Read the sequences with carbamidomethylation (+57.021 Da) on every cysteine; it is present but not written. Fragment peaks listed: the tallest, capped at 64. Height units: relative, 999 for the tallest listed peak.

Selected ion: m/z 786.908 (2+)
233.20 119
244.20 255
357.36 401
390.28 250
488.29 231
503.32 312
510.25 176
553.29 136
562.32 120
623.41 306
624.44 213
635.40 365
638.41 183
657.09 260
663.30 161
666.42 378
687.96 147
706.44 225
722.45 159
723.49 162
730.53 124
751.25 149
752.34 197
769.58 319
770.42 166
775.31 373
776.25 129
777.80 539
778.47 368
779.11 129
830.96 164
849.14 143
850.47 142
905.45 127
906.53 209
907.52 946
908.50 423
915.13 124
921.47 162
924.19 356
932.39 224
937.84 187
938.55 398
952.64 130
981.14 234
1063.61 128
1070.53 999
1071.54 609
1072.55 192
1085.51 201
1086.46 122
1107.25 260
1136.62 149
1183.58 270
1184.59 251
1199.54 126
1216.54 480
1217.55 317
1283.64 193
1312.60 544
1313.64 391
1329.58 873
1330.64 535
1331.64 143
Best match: FIELYNSAFMLPK
Confidence in the match: 99%
Mods: none; Molecular formula: C76H113N15O19S; Calculated monoisotopic mass: 1571.8058 Da; Backbone bonds with an ion: 9 of 12; Observed mass: 1571.801 Da; Residues whose order the peaks leave open: F1-I2, N6-S7, P12-K13
What each peak is: a2+ at 233.20 | y2+ at 244.20 | y3+ at 357.36 | b3+ at 390.28 | y4+ at 488.29 | b4+ at 503.32 | y5+ at 635.40 | a5+ at 638.41 | y11++ at 657.09 | b5+ at 666.42 | y6+ at 706.44 | precursor-H2O++ at 777.80 | b7-NH3+ at 850.47 | y8+ at 907.52 | y8+ isotope at 908.50 | b8-NH3+ at 921.47 | b8+ at 938.55 | y9+ at 1070.53 | y9+ isotope at 1071.54 | b9+ at 1085.51 | b9+ isotope at 1086.46 | y10+ at 1183.58 | y10+ isotope at 1184.59 | b10-NH3+ at 1199.54 | b10+ at 1216.54 | b10+ isotope at 1217.55 | y11+ at 1312.60 | y11+ isotope at 1313.64 | b11+ at 1329.58 | b11+ isotope at 1330.64

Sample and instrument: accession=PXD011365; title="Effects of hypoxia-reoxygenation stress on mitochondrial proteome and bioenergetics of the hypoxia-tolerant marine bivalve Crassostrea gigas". Material from Magallana gigas was analysed. Sample details: material: gill mitochondria; extract: phosphoprotein-enriched mitochondrial proteins. The digest was prepared with trypsin. The fragment scans are low resolution (about ±0.5 m/z).